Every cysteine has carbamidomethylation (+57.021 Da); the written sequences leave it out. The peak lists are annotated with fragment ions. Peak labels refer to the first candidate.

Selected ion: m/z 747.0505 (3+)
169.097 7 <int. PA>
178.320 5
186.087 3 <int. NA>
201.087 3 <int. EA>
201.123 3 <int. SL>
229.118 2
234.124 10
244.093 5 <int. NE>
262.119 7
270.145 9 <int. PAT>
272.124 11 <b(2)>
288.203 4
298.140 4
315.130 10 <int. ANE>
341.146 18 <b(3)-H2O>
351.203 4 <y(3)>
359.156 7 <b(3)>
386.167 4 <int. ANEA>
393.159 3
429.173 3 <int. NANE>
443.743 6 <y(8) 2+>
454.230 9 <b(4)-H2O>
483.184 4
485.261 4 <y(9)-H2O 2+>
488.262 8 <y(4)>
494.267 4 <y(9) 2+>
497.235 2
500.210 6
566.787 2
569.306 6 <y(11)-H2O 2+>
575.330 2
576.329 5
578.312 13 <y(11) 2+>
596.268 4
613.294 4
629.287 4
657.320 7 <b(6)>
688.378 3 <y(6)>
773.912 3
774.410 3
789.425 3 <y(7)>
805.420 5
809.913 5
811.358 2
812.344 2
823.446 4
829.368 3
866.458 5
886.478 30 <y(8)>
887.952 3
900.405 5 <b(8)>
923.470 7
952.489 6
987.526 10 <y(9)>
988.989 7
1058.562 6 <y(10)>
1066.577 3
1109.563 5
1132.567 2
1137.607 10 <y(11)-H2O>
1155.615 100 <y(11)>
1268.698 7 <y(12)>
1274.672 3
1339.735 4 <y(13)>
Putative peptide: (carb)-VESLNANEAIPATPTSIHFGK (prob. 0.90)
PTMs: carbamylation on the N-terminus | Measured neutral mass: 2238.130 Da | Order not fixed by the main ion series: V1-E2, L4-A6, N7-E8, S16-I17, F19-K21

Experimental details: Digested with trypsin. For these spectra the fragmentation method was HCD.